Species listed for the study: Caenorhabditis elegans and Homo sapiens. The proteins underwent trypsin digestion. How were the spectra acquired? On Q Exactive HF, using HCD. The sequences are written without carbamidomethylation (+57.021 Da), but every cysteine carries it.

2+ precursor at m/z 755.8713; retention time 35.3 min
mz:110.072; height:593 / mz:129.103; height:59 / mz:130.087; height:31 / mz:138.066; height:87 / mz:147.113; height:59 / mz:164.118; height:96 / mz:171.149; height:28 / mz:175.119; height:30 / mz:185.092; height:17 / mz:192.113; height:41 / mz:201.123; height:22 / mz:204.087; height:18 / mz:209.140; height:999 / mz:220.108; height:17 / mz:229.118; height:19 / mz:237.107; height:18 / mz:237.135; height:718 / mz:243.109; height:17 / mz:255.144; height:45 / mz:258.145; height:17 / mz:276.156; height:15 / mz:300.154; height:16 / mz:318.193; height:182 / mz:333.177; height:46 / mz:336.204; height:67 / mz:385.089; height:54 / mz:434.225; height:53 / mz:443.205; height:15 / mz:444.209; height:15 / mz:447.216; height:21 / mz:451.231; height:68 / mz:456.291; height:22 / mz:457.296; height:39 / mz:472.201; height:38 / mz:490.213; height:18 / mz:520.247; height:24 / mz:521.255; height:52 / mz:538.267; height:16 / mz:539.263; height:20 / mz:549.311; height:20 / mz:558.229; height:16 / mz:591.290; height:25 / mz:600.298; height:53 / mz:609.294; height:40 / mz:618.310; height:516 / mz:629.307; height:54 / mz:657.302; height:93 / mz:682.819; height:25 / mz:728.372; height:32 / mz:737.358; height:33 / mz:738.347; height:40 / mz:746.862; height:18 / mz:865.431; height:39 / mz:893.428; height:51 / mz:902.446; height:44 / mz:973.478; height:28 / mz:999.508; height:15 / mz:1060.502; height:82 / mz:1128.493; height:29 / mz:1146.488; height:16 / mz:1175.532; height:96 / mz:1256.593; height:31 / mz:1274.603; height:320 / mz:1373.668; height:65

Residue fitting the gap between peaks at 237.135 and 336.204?
A residue mass of 99.068, that of valine (V), matches the observed gap of 99.069.

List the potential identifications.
{"HVVDSAFHPSTGEK": "secure, 99%"}

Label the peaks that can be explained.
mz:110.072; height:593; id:imm H / mz:129.103; height:59; id:y1-H2O+ / mz:130.087; height:31; id:y1-NH3+ / mz:138.066; height:87; id:? / mz:147.113; height:59; id:y1+ / mz:164.118; height:96; id:? / mz:171.149; height:28; id:? / mz:175.119; height:30; id:? / mz:185.092; height:17; id:internal PS / mz:192.113; height:41; id:? / mz:201.123; height:22; id:? / mz:204.087; height:18; id:? / mz:209.140; height:999; id:a2+ / mz:220.108; height:17; id:? / mz:229.118; height:19; id:? / mz:237.107; height:18; id:? / mz:237.135; height:718; id:b2+ / mz:243.109; height:17; id:? / mz:255.144; height:45; id:? / mz:258.145; height:17; id:y2-H2O+ / mz:276.156; height:15; id:y2+ / mz:300.154; height:16; id:? / mz:318.193; height:182; id:b3-H2O+ / mz:333.177; height:46; id:y3+ / mz:336.204; height:67; id:b3+ / mz:385.089; height:54; id:? / mz:434.225; height:53; id:y4+ / mz:443.205; height:15; id:y8-NH3++ / mz:444.209; height:15; id:? / mz:447.216; height:21; id:b8++ / mz:451.231; height:68; id:b4+ / mz:456.291; height:22; id:? / mz:457.296; height:39; id:? / mz:472.201; height:38; id:internal PSTGE / mz:490.213; height:18; id:? / mz:520.247; height:24; id:b5-H2O+ / mz:521.255; height:52; id:y5+ / mz:538.267; height:16; id:b5+ / mz:539.263; height:20; id:b10++ / mz:549.311; height:20; id:? / mz:558.229; height:16; id:? / mz:591.290; height:25; id:b6-H2O+ / mz:600.298; height:53; id:y6-H2O+ / mz:609.294; height:40; id:b6+ / mz:618.310; height:516; id:y6+ / mz:629.307; height:54; id:? / mz:657.302; height:93; id:? / mz:682.819; height:25; id:b13++ / mz:728.372; height:32; id:? / mz:737.358; height:33; id:y7-H2O+ / mz:738.347; height:40; id:? / mz:746.862; height:18; id:precursor-H2O++ / mz:865.431; height:39; id:a8+ / mz:893.428; height:51; id:b8+ / mz:902.446; height:44; id:y8+ / mz:973.478; height:28; id:y9+ / mz:999.508; height:15; id:? / mz:1060.502; height:82; id:y10+ / mz:1128.493; height:29; id:? / mz:1146.488; height:16; id:? / mz:1175.532; height:96; id:y11+ / mz:1256.593; height:31; id:y12-H2O+ / mz:1274.603; height:320; id:y12+ / mz:1373.668; height:65; id:y13+

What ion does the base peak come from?
m/z 209.140 corresponds to a2+, i.e. the first 2 residues (HV), charge 1+, minus CO.